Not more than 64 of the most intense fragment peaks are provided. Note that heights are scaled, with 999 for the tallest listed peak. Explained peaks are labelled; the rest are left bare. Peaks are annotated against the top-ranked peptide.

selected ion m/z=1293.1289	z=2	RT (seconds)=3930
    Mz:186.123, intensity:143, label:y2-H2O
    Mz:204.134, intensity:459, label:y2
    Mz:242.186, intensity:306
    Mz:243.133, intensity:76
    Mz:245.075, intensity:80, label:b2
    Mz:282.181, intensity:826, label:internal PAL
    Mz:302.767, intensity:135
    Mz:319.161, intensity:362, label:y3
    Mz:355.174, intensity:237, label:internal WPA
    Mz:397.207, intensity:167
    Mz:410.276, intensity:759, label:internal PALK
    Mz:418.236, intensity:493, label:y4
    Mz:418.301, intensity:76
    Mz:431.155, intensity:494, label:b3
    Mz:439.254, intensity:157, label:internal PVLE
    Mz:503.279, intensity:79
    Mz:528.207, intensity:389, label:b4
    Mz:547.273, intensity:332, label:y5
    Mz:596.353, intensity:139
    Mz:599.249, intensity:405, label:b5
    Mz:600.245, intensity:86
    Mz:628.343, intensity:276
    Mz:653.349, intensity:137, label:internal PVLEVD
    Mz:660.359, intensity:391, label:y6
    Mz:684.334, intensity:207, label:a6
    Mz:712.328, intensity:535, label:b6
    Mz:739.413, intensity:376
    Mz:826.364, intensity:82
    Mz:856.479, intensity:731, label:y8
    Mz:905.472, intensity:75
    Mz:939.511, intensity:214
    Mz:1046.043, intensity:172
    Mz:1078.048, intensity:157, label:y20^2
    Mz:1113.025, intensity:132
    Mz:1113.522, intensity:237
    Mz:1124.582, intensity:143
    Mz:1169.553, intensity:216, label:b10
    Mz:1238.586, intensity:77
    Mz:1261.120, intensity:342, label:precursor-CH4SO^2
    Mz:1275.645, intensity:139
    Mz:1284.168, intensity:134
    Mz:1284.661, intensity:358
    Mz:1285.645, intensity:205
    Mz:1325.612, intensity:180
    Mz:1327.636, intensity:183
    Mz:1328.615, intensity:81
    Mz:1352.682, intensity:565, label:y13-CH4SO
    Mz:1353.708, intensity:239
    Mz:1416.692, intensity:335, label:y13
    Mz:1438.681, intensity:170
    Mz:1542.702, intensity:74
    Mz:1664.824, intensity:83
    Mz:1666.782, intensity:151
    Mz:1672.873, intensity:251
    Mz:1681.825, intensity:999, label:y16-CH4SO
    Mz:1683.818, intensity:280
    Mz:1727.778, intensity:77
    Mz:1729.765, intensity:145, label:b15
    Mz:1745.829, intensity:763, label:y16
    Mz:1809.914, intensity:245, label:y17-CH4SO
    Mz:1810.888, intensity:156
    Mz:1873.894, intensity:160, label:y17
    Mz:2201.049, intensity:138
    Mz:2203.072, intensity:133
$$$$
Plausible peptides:
- DEWPALKPTMPM(+15.99)GQMPVLEVDGK, weak
- DEWPALKPTMPMGQM(+15.99)PVLEVDGK, very weak
Protein: Glutathione S-transferase S1 (GstS1, P41043)
Species: Drosophila melanogaster
Precursor neutral mass: 2584.243 Da

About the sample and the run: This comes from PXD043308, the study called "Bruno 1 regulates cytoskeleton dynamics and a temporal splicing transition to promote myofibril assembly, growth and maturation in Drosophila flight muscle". The origin of the sample is Drosophila melanogaster. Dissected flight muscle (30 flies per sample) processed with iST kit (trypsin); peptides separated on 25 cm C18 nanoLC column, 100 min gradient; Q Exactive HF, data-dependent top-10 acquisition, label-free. Recorded for this sample: material: flight muscle. Digestion protease: trypsin. Instrument: Q Exactive HF (fragmentation by HCD).